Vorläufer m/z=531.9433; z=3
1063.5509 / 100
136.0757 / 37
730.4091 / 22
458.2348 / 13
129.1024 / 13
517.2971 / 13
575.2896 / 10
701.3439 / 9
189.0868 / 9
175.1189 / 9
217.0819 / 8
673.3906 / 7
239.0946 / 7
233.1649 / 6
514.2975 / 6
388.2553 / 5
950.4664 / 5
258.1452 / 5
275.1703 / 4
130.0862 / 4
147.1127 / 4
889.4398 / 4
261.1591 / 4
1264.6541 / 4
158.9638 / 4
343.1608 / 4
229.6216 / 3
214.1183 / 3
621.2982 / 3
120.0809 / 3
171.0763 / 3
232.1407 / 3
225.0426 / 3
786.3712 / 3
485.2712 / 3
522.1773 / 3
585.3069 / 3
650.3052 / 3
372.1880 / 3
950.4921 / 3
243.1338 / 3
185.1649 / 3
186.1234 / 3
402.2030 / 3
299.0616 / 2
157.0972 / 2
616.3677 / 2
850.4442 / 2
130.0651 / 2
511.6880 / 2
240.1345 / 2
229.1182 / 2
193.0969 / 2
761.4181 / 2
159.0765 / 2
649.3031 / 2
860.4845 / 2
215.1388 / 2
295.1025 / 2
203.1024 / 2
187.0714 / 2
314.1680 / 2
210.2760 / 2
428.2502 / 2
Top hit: SELKDAGYGGVEIQK [99%]
Calculated monoisotopic mass: 1592.8046 Da
Intensity explained: 39%
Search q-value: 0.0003
From protein: Small ribosomal subunit protein uS3 (rps3p, A0A060HGH8)
Position in protein: 23-37
Organism: Nitrososphaera viennensis
Measured neutral mass: 1592.808 Da
Stretches of unproven order: S1-E2, K4-A6
Peak annotations:
129.1024  y1-H2O
130.0862  y1-NH3
136.0757  Imm-Y
147.1127  y1
189.0868  a2
214.1183  int GGV
217.0819  b2
258.1452  y2-NH3
275.1703  y2
343.1608  int GGVE
372.1880  int KDAG
388.2553  y3
428.2502  int LKDA
517.2971  y4
616.3677  y5
673.3906  y6
701.3439  b7
730.4091  y7
950.4921  y9
1264.6541  y12

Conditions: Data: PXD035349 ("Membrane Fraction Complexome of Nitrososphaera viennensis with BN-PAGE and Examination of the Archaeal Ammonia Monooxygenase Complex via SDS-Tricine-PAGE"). Sample species: Nitrososphaera viennensis EN76. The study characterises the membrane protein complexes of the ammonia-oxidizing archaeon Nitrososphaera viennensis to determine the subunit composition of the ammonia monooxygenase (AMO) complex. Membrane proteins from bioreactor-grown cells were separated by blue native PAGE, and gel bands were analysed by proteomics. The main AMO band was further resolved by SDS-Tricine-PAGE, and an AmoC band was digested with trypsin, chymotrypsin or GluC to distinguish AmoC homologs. Conditions of this sample: strain: EN76; material: membrane fraction; medium: freshwater medium with ammonium chloride and pyruvate; setting: continuous bioreactor culture; extract: n-dodecyl-beta-D-maltoside solubilised membrane proteins, gel bands. The protein sample was treated with trypsin for digestion. The instrument used was Q Exactive HF. Fragments with a clear isotope pattern were recalculated as singly charged ions.